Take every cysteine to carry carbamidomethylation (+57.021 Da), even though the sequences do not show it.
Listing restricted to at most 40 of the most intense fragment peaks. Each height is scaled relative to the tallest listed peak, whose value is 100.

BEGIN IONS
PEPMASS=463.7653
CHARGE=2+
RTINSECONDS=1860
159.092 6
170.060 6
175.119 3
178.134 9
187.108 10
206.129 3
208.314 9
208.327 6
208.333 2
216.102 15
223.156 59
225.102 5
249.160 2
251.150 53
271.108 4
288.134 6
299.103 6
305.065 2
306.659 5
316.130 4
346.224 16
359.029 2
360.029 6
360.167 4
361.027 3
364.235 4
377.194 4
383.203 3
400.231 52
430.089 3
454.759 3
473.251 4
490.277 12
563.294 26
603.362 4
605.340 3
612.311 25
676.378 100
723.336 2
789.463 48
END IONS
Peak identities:
187.108,y2 +PA
400.231,y4 +GR
563.294,y5 +Y
676.378,y6 +L
789.463,y7 +L
251.150,b2 +HL
364.235,b3 +L
383.203,y4-NH3
346.224,b3-H2O
223.156,a2
454.759,prec-H2O++
377.194,int. YGR
490.277,int. LYGR
Matches:
- HLLYGRPA (99%)
Modified residues: none; Calculated mass: 925.5134 Da; Mass error: +2.9 ppm; Cleavages seen: 5 of 7; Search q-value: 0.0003; Taxon: Mus musculus

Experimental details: Sample organism: Mus musculus. Recorded for this sample: material: cerebrospinal fluid. The digest was prepared with trypsin. MS/MS on Q Exactive HF, fragmentation by HCD.